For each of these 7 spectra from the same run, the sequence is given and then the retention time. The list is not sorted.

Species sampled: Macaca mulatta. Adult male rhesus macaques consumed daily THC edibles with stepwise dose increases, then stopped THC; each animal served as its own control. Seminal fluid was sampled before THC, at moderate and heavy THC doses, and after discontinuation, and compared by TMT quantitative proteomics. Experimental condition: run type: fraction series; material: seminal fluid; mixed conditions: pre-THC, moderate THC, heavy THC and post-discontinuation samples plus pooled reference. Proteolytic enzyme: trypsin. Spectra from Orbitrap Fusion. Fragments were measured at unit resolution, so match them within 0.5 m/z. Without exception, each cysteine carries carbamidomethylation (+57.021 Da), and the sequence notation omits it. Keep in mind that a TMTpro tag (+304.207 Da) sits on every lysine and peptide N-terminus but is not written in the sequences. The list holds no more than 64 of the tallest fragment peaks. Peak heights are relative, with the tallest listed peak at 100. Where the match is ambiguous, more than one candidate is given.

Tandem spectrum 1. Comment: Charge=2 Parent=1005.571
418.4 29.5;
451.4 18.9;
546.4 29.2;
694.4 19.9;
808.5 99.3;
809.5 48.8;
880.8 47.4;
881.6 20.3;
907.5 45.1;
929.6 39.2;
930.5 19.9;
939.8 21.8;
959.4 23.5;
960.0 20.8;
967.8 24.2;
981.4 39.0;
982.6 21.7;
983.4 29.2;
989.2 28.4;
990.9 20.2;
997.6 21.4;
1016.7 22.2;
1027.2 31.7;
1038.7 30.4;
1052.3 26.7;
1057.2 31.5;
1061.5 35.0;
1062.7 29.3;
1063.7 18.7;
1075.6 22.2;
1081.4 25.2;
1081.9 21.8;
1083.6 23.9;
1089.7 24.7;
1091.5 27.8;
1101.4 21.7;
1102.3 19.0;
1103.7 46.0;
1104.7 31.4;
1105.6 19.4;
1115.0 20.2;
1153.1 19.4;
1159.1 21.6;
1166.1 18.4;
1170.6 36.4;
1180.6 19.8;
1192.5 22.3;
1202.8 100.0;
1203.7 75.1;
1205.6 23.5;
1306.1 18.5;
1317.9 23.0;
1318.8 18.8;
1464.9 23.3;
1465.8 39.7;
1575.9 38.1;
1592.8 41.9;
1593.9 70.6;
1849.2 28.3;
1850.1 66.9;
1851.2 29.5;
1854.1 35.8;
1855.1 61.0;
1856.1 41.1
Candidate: LQFDVSSPNGILLFR (0.99)
Peak annotations:
| m/z | ion |
|---|---|
| 929.6 | y8 |
| 1016.7 | y9 |
| 1103.7 | y10 |
| 1202.8 | y11 |
| 1317.9 | y12 |
| 1464.9 | y13 |
| 1592.8 | y14 |
| 418.4 | b1 |
| 546.4 | b2 |
| 808.5 | b4 |
| 907.5 | b5 |
| 1575.9 | b12 |
| 809.5 | b4 iso1 |
| 930.5 | y8 iso1 |
| 1104.7 | y10 iso1 |
| 1203.7 | y11 iso1 |
| 1318.8 | y12 iso1 |
RT (min): 111.7

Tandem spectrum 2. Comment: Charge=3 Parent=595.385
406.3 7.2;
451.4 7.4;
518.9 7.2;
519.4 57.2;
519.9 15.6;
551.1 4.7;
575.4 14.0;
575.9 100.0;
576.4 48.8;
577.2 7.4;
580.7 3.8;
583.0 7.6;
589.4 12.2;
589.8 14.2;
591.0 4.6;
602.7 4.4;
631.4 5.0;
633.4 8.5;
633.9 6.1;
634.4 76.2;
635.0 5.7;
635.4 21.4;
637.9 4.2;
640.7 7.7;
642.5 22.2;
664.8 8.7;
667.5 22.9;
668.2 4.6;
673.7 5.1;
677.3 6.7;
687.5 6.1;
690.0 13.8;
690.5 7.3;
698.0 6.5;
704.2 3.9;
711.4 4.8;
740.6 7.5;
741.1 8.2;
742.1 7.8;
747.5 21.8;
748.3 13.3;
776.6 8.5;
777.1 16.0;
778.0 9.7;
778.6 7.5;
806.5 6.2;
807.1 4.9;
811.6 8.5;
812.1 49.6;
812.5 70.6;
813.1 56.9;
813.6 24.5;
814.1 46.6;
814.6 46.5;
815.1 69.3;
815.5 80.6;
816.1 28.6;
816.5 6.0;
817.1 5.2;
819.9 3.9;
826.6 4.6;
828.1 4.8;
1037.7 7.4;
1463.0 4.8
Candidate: TLDIPGKK (0.98)
Peak annotations:
| m/z | ion |
|---|---|
| 1037.7 | y4 |
| 575.9 | y5 2+ |
| 633.4 | y6 2+ |
| 690.0 | y7 2+ |
| 406.3 | b1 |
| 634.4 | b3 |
| 747.5 | b4 |
| 667.5 | b7 2+ |
| 826.6 | b5-H2O |
| 519.4 | b2 or y4 2+ |
| 589.8 | precursor-H2O 3+ |
| 748.3 | b4 iso1 |
RT (min): 62.1

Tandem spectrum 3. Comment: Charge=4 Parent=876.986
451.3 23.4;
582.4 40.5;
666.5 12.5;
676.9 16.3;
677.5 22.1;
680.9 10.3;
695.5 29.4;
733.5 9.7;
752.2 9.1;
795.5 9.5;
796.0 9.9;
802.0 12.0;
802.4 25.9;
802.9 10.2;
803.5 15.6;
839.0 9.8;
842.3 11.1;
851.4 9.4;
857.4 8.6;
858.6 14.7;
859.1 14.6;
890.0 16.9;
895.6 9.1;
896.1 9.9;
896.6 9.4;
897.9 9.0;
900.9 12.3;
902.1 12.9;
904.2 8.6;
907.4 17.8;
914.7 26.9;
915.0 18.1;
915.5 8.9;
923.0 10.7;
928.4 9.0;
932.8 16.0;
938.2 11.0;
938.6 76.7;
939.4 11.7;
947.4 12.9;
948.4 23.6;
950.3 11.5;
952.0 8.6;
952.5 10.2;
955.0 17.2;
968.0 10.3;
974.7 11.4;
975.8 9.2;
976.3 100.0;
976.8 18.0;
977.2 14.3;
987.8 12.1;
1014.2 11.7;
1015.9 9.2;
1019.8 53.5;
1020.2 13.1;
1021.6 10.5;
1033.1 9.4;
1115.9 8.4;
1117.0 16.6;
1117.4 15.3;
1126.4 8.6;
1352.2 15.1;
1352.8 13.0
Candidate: KLQCVDLHIISNDVCAQVHSQK (0.99)
Peak annotations:
| m/z | ion |
|---|---|
| 451.3 | y1 |
| 666.5 | y3 |
| 795.5 | y11 2+ |
| 839.0 | y12 2+ |
| 895.6 | y13 2+ |
| 952.0 | y14 2+ |
| 1352.8 | b6 |
| 676.9 | b6 2+ |
| 733.5 | b7 2+ |
| 802.0 | b8 2+ |
| 858.6 | b9 2+ |
| 915.0 | b10 2+ |
| 1015.9 | b12 2+ |
| 976.3 | b20 3+ |
| 680.9 | y15 3+ or y9 2+ |
RT (min): 80.2

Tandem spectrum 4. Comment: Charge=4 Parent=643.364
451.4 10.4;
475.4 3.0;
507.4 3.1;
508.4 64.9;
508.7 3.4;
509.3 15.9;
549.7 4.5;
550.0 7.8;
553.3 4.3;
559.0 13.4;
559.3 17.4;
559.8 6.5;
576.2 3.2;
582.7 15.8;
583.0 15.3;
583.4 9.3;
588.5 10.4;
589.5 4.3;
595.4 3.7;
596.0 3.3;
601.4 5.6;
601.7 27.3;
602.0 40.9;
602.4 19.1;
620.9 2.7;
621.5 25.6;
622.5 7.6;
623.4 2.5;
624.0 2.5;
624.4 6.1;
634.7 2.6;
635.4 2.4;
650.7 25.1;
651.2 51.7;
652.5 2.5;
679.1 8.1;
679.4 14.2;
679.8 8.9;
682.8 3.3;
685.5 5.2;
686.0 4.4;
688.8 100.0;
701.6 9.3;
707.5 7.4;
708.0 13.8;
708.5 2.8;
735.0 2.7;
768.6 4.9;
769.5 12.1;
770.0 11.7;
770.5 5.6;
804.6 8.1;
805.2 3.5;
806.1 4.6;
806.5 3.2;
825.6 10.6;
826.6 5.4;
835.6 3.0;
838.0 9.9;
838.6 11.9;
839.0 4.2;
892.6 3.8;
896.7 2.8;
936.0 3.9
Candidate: VALLSGGGSGHEPAHAGFIGK (0.99)
Peak annotations:
| m/z | ion |
|---|---|
| 451.4 | y1 |
| 508.4 | y2 |
| 621.5 | y3 |
| 768.6 | y4 |
| 825.6 | y5 |
| 896.7 | y6 |
| 806.5 | y13 2+ |
| 475.4 | b2 |
| 588.5 | b3 |
| 701.6 | b4 |
| 620.9 | b11 2+ |
| 685.5 | b12 2+ |
| 769.5 | b14 2+ |
| 838.0 | b15 2+ |
| 559.3 | b15 3+ |
| 583.0 | b16 3+ |
| 688.8 | b19 3+ |
| 601.7 | y9 2+ or b17 3+ |
| 589.5 | b3 iso1 |
| 622.5 | y3 iso1 |
| 826.6 | y5 iso1 |
RT (min): 69.5

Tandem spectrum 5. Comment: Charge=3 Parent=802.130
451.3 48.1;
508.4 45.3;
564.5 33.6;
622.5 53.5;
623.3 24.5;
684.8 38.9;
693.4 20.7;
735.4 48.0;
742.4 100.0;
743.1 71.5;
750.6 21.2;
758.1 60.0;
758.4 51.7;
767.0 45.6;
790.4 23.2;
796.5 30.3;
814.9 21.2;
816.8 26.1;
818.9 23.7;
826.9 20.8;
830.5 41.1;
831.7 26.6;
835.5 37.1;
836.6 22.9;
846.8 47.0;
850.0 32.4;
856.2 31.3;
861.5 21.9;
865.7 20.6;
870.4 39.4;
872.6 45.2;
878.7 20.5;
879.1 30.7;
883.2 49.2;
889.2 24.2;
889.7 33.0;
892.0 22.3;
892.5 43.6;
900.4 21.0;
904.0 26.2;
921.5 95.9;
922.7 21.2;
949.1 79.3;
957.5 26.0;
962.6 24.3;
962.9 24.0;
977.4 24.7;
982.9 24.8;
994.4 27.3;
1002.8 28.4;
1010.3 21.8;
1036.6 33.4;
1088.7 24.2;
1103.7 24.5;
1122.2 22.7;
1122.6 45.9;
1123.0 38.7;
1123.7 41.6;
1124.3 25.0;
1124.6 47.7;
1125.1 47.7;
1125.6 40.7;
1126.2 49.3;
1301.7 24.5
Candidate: VVSVLTVTHQDWLNGK (0.99)
Peak annotations:
| m/z | ion |
|---|---|
| 451.3 | y1 |
| 508.4 | y2 |
| 622.5 | y3 |
| 735.4 | y4 |
| 921.5 | y5 |
| 1036.6 | y6 |
| 1301.7 | y8 |
| 1002.8 | b7 |
| 1103.7 | b8 |
| 684.8 | b10 2+ |
| 742.4 | b11 2+ |
| 835.5 | b12 2+ |
| 892.5 | b13 2+ |
| 949.1 | b14 2+ |
| 977.4 | b15 2+ |
| 826.9 | b12-NH3 2+ or b12-H2O 2+ |
| 623.3 | y3 iso1 |
| 922.7 | y5 iso1 |
RT (min): 88.7

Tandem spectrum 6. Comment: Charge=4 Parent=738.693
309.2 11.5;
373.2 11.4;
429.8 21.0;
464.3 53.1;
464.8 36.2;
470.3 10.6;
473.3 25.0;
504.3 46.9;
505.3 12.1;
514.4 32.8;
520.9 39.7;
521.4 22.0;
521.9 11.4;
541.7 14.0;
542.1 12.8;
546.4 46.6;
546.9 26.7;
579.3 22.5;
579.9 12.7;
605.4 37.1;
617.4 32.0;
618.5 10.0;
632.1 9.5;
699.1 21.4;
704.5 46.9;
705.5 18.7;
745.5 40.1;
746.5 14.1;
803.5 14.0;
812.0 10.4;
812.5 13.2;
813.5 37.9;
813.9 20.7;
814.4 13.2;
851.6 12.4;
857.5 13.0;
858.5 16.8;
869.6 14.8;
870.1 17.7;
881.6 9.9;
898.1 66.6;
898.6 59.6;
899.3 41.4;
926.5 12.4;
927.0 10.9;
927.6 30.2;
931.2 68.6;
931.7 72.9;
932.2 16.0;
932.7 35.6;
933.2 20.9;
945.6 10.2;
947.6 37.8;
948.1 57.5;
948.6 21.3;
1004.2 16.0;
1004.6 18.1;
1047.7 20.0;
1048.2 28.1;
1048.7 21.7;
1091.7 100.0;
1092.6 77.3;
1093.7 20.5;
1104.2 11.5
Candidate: AGALQLSLVGDKVPHDLDILLR (0.99)
Peak annotations:
| m/z | ion |
|---|---|
| 514.4 | y4 |
| 857.5 | y7 |
| 1091.7 | y9 |
| 546.4 | y9 2+ |
| 812.0 | y11 2+ |
| 869.6 | y12 2+ |
| 898.1 | y13 2+ |
| 947.6 | y14 2+ |
| 1004.2 | y15 2+ |
| 1047.7 | y16 2+ |
| 1104.2 | y17 2+ |
| 504.3 | b3 |
| 617.4 | b4 |
| 745.5 | b5 |
| 858.5 | b6 |
| 945.6 | b7 |
| 881.6 | b12 2+ |
| 931.2 | b13 2+ |
| 813.5 | b18 3+ |
| 927.6 | b7-H2O |
| 699.1 | b15 3+ or y16 3+ |
| 505.3 | b3 iso1 |
| 618.5 | b4 iso1 |
| 746.5 | b5 iso1 |
| 1092.6 | y9 iso1 |
RT (min): 110.1

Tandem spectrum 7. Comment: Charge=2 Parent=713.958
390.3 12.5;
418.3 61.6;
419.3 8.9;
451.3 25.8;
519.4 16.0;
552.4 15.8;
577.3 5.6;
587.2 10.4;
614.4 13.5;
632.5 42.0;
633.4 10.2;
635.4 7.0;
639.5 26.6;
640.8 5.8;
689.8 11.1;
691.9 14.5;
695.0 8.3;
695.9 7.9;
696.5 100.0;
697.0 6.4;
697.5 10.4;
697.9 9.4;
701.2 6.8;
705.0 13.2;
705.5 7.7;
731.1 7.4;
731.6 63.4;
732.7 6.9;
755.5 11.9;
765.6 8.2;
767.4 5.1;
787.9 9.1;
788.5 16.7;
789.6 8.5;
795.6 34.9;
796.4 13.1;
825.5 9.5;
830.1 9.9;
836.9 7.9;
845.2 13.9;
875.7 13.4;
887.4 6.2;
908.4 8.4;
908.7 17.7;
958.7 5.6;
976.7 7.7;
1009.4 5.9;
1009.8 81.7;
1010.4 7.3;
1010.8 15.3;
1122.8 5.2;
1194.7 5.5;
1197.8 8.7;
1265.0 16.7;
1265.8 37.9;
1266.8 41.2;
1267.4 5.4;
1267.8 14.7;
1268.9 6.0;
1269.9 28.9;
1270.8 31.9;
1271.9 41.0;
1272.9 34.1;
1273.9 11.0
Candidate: ITLVGSTK (0.99)
Peak annotations:
| m/z | ion |
|---|---|
| 451.3 | y1 |
| 552.4 | y2 |
| 639.5 | y3 |
| 696.5 | y4 |
| 795.6 | y5 |
| 908.7 | y6 |
| 1009.8 | y7 |
| 418.3 | b1 |
| 519.4 | b2 |
| 632.5 | b3 |
| 731.6 | b4 |
| 788.5 | b5 |
| 875.7 | b6 |
| 976.7 | b7 |
| 614.4 | b3-H2O |
| 958.7 | b7-H2O |
| 390.3 | a1 |
| 705.0 | precursor-H2O 2+ |
| 419.3 | b1 iso1 |
| 633.4 | b3 iso1 |
| 732.7 | b4 iso1 |
| 789.6 | b5 iso1 |
| 796.4 | y5 iso1 |
RT (min): 67.8